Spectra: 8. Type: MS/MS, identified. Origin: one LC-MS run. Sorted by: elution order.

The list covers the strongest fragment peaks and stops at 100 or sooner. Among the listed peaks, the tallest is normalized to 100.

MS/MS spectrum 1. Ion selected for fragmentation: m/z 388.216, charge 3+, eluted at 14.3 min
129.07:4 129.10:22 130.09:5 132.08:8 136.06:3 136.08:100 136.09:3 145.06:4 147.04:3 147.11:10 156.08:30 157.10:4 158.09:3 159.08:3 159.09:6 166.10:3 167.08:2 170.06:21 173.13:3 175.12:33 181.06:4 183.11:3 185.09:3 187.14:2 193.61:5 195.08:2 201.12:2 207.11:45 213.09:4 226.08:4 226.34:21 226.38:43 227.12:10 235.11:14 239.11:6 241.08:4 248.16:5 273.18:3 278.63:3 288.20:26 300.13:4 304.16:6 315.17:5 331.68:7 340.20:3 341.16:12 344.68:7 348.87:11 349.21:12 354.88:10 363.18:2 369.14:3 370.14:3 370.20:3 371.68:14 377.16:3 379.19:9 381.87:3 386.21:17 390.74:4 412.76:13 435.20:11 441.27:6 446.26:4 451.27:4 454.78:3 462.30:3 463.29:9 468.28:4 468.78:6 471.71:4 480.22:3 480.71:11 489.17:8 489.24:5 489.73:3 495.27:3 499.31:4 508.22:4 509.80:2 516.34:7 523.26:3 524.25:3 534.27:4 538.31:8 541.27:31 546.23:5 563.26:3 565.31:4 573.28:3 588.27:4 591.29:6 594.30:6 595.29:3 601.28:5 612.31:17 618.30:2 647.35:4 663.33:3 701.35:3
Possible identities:
1. SGADKEILTTK, 90%
Explained peaks: 147.11 [y1], 248.16 [y2], 349.21 [y3], 509.80 [y9++], 340.20 [y9+++], 538.31 [y10++], 145.06 [b2], 588.27 [b6], 701.35 [b7], 129.10 [y1-H2O], 130.09 [y1-NH3]

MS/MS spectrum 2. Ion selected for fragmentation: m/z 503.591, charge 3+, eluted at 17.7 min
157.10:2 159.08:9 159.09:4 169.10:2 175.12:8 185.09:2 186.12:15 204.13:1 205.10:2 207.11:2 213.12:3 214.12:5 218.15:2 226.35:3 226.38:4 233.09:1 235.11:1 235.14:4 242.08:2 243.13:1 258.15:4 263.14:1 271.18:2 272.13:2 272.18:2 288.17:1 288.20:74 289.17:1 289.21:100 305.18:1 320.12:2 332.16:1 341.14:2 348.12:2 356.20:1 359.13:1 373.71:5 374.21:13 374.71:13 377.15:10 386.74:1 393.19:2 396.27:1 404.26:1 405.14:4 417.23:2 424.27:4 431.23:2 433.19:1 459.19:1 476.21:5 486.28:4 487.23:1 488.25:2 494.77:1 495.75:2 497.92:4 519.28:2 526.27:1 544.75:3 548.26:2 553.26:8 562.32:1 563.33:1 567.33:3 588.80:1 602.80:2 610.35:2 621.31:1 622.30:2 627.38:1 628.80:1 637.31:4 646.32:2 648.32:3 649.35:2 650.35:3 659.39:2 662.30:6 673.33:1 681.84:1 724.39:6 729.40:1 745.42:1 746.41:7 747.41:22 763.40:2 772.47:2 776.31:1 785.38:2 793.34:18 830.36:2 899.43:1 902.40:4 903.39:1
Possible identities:
1. RGPLWNHEDVSAK, 90%
Explained peaks: 218.15 [y2], 305.18 [y3], 519.28 [y5], 648.32 [y6], 785.38 [y7], 393.19 [y7++], 899.43 [y8], 424.27 [b4], 610.35 [b5], 724.39 [b6], 431.23 [b7++], 495.75 [b8++], 553.26 [b9++], 602.80 [b10++], 646.32 [b11++], 681.84 [b12++], 544.75 [b9-NH3++], 637.31 [b11-H2O++], 396.27 [a4], 497.92 [precursor-NH3+++], 159.09 [imm(W)]

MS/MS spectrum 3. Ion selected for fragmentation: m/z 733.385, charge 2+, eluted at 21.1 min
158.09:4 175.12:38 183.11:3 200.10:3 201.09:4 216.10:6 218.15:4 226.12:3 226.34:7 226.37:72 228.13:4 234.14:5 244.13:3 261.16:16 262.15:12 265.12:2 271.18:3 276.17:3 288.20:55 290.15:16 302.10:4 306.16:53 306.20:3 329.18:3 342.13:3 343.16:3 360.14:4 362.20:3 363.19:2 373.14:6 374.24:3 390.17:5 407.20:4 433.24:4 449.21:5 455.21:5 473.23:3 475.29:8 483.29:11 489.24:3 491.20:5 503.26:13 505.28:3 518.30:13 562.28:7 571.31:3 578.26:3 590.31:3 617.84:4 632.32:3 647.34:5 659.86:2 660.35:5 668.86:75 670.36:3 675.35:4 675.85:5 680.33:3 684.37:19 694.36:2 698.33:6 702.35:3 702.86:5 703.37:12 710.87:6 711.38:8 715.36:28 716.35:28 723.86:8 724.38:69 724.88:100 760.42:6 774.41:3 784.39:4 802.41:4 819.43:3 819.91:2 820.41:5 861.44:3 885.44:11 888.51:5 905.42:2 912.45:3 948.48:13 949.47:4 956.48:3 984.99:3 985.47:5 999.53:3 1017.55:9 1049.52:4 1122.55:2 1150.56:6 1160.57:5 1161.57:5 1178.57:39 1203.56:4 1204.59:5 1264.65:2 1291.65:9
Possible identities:
1. EYREKIETELR, 99%
Explained peaks: 175.12 [y1], 288.20 [y2], 518.30 [y4], 647.34 [y5], 760.42 [y6], 888.51 [y7], 1017.55 [y8], 668.86 [y10++], 449.21 [b3], 578.26 [b4], 948.48 [b7], 1049.52 [b8], 1178.57 [b9], 1291.65 [b10], 158.09 [y1-NH3], 271.18 [y2-NH3], 659.86 [y10-H2O++], 660.35 [y10-NH3++], 802.41 [b6-NH3], 1160.57 [b9-H2O], 265.12 [a2], 724.38 [precursor-H2O++], 724.88 [precursor-NH3++], 342.13 [ETE-H2O internal], 360.14 [ETE internal], 473.23 [IETE internal], 1161.57 [b9-H2O iso1]

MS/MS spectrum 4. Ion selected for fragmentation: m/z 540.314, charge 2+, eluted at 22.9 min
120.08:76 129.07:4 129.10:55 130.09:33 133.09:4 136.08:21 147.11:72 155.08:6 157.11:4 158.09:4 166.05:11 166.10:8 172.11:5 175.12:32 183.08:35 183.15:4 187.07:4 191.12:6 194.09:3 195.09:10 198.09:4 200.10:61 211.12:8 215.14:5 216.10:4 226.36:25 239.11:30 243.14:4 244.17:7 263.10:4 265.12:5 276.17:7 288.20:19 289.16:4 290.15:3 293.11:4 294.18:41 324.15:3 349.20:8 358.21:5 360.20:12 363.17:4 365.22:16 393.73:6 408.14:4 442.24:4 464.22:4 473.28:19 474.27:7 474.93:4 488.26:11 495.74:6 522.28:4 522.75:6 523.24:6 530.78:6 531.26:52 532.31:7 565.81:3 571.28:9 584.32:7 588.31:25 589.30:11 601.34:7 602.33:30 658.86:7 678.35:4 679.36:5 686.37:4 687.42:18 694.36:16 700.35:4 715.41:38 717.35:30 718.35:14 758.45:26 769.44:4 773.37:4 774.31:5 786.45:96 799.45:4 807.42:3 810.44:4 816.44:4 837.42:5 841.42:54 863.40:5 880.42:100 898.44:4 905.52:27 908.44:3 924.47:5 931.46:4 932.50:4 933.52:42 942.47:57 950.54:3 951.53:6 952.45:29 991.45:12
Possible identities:
1. RISGTSIAFK, 99%
Explained peaks: 147.11 [y1], 294.18 [y2], 365.22 [y3], 810.44 [y8], 602.33 [b6], 715.41 [b7], 358.21 [b7++], 786.45 [b8], 393.73 [b8++], 933.52 [b9], 129.10 [y1-H2O], 130.09 [y1-NH3], 276.17 [y2-H2O], 584.32 [b6-H2O], 349.20 [b7-H2O++], 687.42 [a7], 758.45 [a8], 905.52 [a9], 120.08 [imm(F)]

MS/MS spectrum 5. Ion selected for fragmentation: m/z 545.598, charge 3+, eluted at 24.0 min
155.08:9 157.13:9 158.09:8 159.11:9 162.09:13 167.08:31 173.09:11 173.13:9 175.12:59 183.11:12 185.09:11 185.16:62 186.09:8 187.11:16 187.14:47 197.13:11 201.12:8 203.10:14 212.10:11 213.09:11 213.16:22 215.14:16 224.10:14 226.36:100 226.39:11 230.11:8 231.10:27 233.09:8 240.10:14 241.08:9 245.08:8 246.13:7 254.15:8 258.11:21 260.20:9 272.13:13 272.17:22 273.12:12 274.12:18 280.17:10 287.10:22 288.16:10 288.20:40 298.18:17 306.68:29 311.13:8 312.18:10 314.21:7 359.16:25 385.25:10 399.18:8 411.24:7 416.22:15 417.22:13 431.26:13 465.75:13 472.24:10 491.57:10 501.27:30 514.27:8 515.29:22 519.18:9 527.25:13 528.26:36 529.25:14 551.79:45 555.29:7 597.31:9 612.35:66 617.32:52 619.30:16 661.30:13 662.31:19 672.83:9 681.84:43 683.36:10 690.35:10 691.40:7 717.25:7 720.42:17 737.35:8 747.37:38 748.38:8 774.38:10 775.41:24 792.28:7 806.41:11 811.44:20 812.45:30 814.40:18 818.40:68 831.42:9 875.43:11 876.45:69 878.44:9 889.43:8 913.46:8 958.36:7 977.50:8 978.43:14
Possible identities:
1. SGQEMTAVMQSGRPR, 99%
Explained peaks: 175.12 [y1], 272.17 [y2], 831.42 [y7], 416.22 [y7++], 465.75 [y8++], 501.27 [y9++], 551.79 [y10++], 617.32 [y11++], 681.84 [y12++], 774.38 [y14++], 273.12 [b3], 158.09 [y1-NH3], 411.24 [y3-NH3], 555.29 [y5-NH3], 683.36 [y6-NH3], 814.40 [y7-NH3], 913.46 [y8-NH3], 672.83 [y12-H2O++], 737.35 [y13-NH3++]
Probable co-eluting peptide: VITIM[Oxidation]QNPR, charge 2, m/z 544.30; its peaks: 213.16 [b2], 314.21 [b3], 514.27 [y4], 661.30 [y5], 875.43 [y7]

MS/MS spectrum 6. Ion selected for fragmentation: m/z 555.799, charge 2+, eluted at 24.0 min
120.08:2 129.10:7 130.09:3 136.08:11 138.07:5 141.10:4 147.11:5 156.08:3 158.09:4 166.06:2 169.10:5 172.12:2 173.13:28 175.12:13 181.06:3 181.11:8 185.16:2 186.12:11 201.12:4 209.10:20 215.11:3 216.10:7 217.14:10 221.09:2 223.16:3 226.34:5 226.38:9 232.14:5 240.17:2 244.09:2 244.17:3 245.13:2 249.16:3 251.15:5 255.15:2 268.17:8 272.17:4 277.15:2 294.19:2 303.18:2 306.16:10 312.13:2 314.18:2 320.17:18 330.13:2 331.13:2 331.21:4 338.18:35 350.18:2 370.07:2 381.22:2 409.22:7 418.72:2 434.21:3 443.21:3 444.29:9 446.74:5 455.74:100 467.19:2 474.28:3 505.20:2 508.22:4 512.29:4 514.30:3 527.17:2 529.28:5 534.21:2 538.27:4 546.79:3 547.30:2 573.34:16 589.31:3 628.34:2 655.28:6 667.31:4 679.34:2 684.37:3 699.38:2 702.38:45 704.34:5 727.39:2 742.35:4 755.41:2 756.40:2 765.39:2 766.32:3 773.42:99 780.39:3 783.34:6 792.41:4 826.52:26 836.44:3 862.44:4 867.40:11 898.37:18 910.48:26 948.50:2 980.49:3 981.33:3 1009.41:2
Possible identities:
1. SLHAEELVGR, 99%
Explained peaks: 175.12 [y1], 232.14 [y2], 331.21 [y3], 444.29 [y4], 573.34 [y5], 702.38 [y6], 773.42 [y7], 910.48 [y8], 455.74 [y8++], 512.29 [y9++], 201.12 [b2], 338.18 [b3], 409.22 [b4], 538.27 [b5], 667.31 [b6], 780.39 [b7], 158.09 [y1-NH3], 215.11 [y2-NH3], 314.18 [y3-NH3], 684.37 [y6-H2O], 755.41 [y7-H2O], 756.40 [y7-NH3], 446.74 [y8-H2O++], 320.17 [b3-H2O], 173.13 [a2], 381.22 [a4], 546.79 [precursor-H2O++], 181.11 [HA-CO internal], 209.10 [HA internal], 223.16 [LH-CO internal], 251.15 [LH internal], 330.13 [AEE internal], 443.21 [AEEL internal], 467.19 [HAEE internal]

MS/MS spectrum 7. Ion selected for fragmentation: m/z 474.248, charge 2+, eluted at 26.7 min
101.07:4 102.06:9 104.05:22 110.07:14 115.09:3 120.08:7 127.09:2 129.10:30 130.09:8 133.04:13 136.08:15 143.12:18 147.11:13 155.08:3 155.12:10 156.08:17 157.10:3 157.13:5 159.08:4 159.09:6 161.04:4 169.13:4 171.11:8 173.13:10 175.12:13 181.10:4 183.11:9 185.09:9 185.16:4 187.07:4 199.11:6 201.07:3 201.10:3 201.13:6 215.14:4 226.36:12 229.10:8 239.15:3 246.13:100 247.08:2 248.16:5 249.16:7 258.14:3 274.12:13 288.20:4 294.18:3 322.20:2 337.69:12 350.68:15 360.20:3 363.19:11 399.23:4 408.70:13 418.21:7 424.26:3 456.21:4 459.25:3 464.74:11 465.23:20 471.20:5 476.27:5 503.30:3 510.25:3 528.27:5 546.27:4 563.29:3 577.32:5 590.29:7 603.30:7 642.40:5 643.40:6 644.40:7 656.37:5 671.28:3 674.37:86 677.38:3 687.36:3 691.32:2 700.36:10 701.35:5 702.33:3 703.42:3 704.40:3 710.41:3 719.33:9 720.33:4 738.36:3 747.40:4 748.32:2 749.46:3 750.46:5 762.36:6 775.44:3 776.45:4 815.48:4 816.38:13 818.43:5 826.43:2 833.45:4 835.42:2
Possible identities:
1. C[Carbamidomethyl]LPTISEK, 99%
Explained peaks: 147.11 [y1], 363.19 [y3], 476.27 [y4], 577.32 [y5], 674.37 [y6], 337.69 [y6++], 274.12 [b2], 129.10 [y1-H2O], 130.09 [y1-NH3], 258.14 [y2-H2O], 459.25 [y4-NH3], 656.37 [y6-H2O], 133.04 [a1], 246.13 [a2], 399.23 [PTIS internal], 528.27 [PTISE internal], 102.06 [imm(E)]

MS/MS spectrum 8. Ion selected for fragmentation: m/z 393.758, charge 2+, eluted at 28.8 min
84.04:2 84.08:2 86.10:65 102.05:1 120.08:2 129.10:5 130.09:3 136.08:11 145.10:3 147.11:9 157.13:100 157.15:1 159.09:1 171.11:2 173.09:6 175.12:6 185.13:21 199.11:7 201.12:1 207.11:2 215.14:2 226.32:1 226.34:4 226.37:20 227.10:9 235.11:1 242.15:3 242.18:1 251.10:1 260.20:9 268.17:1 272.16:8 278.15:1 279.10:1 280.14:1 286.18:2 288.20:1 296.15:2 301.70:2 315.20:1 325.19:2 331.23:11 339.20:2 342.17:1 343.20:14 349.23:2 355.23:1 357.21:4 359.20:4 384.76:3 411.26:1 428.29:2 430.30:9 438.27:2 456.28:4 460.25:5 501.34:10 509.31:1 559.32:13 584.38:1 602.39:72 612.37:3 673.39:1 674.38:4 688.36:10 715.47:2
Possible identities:
1. AITAVALK, 98%
Explained peaks: 147.11 [y1], 260.20 [y2], 331.23 [y3], 430.30 [y4], 501.34 [y5], 602.39 [y6], 301.70 [y6++], 715.47 [y7], 185.13 [b2], 286.18 [b3], 357.21 [b4], 456.28 [b5], 129.10 [y1-H2O], 130.09 [y1-NH3], 242.18 [y2-H2O], 584.38 [y6-H2O], 349.23 [y7-H2O++], 268.17 [b3-H2O], 339.20 [b4-H2O], 438.27 [b5-H2O], 509.31 [b6-H2O], 157.13 [a2], 428.29 [a5], 384.76 [precursor-H2O++], 145.10 [TA-CO internal], 171.11 [AV internal], 173.09 [TA internal], 215.14 [IT internal], 242.15 [AVA internal], 272.16 [TAV internal], 343.20 [TAVA internal], 355.23 [AVAL internal], 84.08 [imm(K-NH3)], 86.10 [imm(L/I)]

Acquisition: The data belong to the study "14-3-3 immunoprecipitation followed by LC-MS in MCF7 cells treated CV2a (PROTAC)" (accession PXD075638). Organism: Homo sapiens. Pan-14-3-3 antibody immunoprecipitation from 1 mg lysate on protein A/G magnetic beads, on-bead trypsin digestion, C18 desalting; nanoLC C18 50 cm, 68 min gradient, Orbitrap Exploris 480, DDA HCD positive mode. The sample: strain: MCF7; material: cells; extract: pan-14-3-3 immunoprecipitation. Digestion of the proteins employed trypsin. Data were collected with HCD fragmentation on Orbitrap Exploris 480.